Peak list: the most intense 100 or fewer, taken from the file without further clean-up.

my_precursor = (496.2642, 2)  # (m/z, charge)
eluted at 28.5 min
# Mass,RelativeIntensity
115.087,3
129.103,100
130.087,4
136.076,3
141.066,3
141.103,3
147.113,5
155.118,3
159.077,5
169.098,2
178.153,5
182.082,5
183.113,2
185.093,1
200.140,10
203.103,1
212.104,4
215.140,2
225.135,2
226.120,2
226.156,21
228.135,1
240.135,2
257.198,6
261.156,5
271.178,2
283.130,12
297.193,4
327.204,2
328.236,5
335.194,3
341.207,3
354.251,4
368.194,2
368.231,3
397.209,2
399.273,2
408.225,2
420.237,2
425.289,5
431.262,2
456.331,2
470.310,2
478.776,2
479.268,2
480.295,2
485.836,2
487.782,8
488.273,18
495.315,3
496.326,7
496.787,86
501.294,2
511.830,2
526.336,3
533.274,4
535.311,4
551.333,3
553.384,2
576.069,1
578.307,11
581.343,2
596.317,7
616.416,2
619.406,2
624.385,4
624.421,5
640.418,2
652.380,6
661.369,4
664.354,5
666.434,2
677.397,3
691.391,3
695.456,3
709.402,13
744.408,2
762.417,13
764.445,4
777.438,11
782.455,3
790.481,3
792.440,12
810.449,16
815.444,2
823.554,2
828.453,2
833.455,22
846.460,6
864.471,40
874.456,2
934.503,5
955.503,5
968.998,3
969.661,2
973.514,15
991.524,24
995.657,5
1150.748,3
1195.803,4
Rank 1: GTATKHLTY, 0.99
Calculated monoisotopic mass: 990.5134 Da
Precursor mass error: +0.4 ppm
Intensity explained: 26%
Bonds covered: 8 of 8
Precursor neutral mass: 990.514 Da
Fragment matches: [(182.082, "y1"), (283.130, "y2"), (533.274, "y4"), (661.369, "y5"), (762.417, "y6"), (833.455, "y7"), (934.503, "y8"), (159.077, "b2"), (596.317, "b6"), (709.402, "b7"), (810.449, "b8"), (744.408, "y6-H2O"), (815.444, "y7-H2O"), (408.225, "y7-H2O²⁺"), (141.066, "b2-H2O"), (212.104, "b3-H2O"), (578.307, "b6-H2O"), (691.391, "b7-H2O"), (792.440, "b8-H2O"), (782.455, "a8"), (991.524, "parent"), (480.295, "int. TKHL"), (136.076, "imm Y")]

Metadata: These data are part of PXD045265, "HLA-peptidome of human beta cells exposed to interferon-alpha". Sample: Homo sapiens. Conditions of this sample: strain: ECN90 beta-cell line; material: pancreatic beta cells; treatment: interferon-alpha; fraction: even HPLC fractions pool. Prep note: protease digestion skipped. The data come from Q Exactive HF.